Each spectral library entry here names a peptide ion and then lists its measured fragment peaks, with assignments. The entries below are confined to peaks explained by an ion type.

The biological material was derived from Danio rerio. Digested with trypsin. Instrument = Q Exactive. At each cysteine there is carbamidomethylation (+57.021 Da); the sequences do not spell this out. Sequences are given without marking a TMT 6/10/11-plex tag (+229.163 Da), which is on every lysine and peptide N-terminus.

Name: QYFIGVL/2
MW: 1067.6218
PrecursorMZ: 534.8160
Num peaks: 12
120.081 313 immonium F
132.102 73 y1
157.097 65 GV internal
230.171 221 tag ion
330.235 98 a1
358.229 605 b1
493.295 93 a2
521.293 868 b2
640.368 320 a3
668.361 999 b3
781.447 230 b4
838.468 212 b5
Confidence in the match: confident

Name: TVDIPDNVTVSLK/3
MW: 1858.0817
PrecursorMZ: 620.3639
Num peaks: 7
230.171 514 tag ion
376.277 179 y1
545.316 999 b3
576.394 302 y3
658.398 391 b4
870.477 123 b6
984.518 128 b7
Confidence in the match: confident

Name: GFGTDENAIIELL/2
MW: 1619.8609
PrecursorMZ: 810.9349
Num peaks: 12
120.081 143 immonium F
215.140 115 IE-CO internal
230.170 302 tag ion
243.134 174 IE internal
245.186 129 y2
491.282 157 b3
592.329 158 b4
707.354 699 b5
836.399 633 b6
950.439 819 b7
993.485 179 a8
1021.479 999 b8
Confidence in the match: confident

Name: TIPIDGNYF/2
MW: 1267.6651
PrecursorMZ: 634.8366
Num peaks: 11
120.081 247 immonium F
136.076 897 immonium Y
230.171 361 tag ion
303.225 62 a1
326.172 104 PID internal
331.218 512 b1
416.308 110 a2
444.303 999 b2
541.354 88 b3
654.440 89 b4
769.466 193 b5
Confidence in the match: confident